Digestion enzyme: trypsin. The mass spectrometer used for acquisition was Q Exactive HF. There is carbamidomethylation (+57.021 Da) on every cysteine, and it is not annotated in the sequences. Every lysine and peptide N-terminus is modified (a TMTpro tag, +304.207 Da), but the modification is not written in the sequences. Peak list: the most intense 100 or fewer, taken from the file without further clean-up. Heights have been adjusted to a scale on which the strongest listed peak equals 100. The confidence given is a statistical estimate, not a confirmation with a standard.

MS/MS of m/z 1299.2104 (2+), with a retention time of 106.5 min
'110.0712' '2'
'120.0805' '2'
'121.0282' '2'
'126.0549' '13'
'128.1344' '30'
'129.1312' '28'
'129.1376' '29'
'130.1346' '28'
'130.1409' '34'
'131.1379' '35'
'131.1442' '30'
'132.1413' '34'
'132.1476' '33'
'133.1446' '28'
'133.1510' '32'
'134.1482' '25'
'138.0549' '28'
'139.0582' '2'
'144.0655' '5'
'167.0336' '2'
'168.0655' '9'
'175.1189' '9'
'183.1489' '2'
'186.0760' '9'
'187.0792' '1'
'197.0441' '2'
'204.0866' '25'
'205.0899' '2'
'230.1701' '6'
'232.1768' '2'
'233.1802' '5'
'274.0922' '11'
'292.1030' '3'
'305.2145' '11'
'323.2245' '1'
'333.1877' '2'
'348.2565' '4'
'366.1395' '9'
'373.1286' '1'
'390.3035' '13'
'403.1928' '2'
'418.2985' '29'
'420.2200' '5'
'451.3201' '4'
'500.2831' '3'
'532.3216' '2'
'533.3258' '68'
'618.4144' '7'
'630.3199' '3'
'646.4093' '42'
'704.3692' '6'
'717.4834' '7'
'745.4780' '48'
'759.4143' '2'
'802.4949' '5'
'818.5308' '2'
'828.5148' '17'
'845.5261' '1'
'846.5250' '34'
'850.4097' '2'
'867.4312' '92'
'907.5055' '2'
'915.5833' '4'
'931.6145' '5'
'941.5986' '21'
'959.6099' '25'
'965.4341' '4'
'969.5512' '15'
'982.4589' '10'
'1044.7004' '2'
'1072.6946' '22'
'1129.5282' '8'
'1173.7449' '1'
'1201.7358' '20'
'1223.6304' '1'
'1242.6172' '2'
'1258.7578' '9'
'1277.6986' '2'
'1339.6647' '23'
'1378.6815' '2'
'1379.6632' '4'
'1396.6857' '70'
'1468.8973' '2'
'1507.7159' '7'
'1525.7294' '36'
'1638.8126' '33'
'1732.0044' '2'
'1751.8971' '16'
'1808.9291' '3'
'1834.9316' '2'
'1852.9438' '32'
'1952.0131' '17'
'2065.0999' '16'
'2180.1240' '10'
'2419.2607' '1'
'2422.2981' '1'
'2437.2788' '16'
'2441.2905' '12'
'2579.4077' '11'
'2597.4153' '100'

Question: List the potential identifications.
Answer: IDIVTLLEGPIFDYGNISGTR (near certain)

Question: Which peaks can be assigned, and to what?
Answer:
120.08  imm(F)
128.13  reporter
129.13  reporter
129.14  reporter
130.13  reporter
130.14  reporter
131.14  reporter
131.14  reporter
132.14  reporter
132.15  reporter
133.14  reporter
133.15  reporter
134.15  reporter
175.12  y1
305.21  intact tag
333.19  y3
390.30  a1
403.19  y4-NH3
418.30  b1
420.22  y4
533.33  b2
618.41  a3
630.32  y6-NH3
646.41  b3
704.37  y7
717.48  a4
745.48  b4
818.53  a5
828.51  b5-H2O
846.53  b5
850.41  y8-NH3
867.43  y8
931.61  a6
941.60  b6-H2O
959.61  b6
965.43  y9-NH3
982.46  y9
1044.70  a7
1072.69  b7
1129.53  y10
1173.74  a8
1201.74  b8
1242.62  y11
1258.76  b9
1339.66  y12
1378.68  y13-H2O
1379.66  y13-NH3
1396.69  y13
1468.90  b11
1507.72  y14-H2O
1525.73  y14
1638.81  y15
1751.90  y16
1834.93  y17-H2O
1852.94  y17
1952.01  y18
2065.10  b16
2180.12  y20
2597.42  p

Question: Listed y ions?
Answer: y1, y3, y4, y7, y8, y9, y10, y11, y12, y13, y14, y15, y16, y17, y18 and y20.

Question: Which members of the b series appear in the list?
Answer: b1, b2, b3, b4, b5, b6, b7, b8, b9, b11 and b16.